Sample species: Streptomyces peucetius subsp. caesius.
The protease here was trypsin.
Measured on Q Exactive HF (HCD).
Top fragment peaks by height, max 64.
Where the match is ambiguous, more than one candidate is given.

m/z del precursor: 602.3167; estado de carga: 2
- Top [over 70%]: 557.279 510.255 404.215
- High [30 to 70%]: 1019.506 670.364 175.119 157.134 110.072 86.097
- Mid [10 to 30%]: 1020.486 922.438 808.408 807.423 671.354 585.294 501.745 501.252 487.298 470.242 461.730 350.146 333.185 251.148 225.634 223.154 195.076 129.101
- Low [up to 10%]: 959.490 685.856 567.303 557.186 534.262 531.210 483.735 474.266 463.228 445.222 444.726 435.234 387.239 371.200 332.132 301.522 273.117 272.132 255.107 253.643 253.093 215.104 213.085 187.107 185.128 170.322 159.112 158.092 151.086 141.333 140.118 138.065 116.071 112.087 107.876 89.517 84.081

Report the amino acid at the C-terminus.
It is arginine (R).

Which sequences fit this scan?
AIPDHISHGTR
Match confidence: 0.99

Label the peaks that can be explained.
L/I immonium at 86.097, H immonium at 110.072, R-NH3 immonium at 112.087, a2 at 157.134, y1-NH3 at 158.092, y1 at 175.119, b2 at 185.128, internal-HI-CO at 223.154, internal-HI at 251.148, internal-DH at 253.093, y3 at 333.185, internal-PDH at 350.146, y7^2 at 404.215, y8^2 at 461.730, internal-IPDH at 463.228, y9-H2O^2 at 501.252, y9-NH3^2 at 501.745, y9^2 at 510.255, y5 at 557.279, y6 at 670.364, y7 at 807.423, y9 at 1019.506

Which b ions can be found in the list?
b2.

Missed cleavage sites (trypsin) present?
The peptide contains none.

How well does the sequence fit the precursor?
Theoretical m/z = 602.3151, thus error = +2.7 ppm.